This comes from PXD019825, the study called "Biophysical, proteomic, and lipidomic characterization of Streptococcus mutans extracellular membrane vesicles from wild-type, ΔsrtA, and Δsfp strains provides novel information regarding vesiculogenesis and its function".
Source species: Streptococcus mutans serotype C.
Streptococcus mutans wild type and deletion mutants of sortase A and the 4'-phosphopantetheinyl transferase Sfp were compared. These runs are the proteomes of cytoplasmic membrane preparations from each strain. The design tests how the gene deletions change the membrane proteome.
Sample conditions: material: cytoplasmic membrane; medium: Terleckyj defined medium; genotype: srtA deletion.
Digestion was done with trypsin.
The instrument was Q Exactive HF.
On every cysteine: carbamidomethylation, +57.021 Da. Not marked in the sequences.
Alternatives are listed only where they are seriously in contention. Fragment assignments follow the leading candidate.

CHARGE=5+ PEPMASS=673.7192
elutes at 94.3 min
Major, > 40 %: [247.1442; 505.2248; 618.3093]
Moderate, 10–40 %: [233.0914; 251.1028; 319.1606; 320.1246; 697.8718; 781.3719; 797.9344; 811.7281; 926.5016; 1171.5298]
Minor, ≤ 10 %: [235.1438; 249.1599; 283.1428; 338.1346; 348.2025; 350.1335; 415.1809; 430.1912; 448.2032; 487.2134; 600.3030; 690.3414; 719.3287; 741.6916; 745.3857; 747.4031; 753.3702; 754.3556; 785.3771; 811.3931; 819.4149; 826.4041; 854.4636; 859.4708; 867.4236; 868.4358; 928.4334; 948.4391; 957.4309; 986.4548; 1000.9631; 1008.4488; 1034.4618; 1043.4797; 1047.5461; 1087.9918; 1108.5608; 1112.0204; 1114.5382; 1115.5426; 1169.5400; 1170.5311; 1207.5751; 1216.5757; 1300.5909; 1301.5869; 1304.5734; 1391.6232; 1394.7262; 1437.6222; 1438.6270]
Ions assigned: {"233.0914": "int(YS-H2O)", "247.1442": "b2", "251.1028": "int(YS)", "319.1606": "y3", "320.1246": "int(YSS-H2O)", "338.1346": "int(YSS)", "348.2025": "int(PLH)", "350.1335": "int(YAD)", "415.1809": "int(LGED)", "430.1912": "y4-H2O", "448.2032": "y4", "487.2134": "y5-H2O", "505.2248": "y5", "600.3030": "y6-H2O", "618.3093": "y6", "719.3287": "y12++", "754.3556": "int(PLHYEN)", "781.3719": "y7", "811.3931": "y20+++", "811.7281": "y20+++ isotope", "928.4334": "y8", "1034.4618": "y17-NH3++", "1114.5382": "y9", "1115.5426": "y9 isotope", "1171.5298": "y10", "1207.5751": "y20-H2O++", "1216.5757": "y20++", "1300.5909": "y11", "1301.5869": "y11 isotope", "1437.6222": "y12", "1438.6270": "y12 isotope"}
ID: FVYSSYADPLHYENIKHEGWFYLGEDGK 0.90
Chemical formula: C159H214N36O46 | Intensity explained: 69% | Bonds covered: 12 of 27 | Observed mass: 3363.560 Da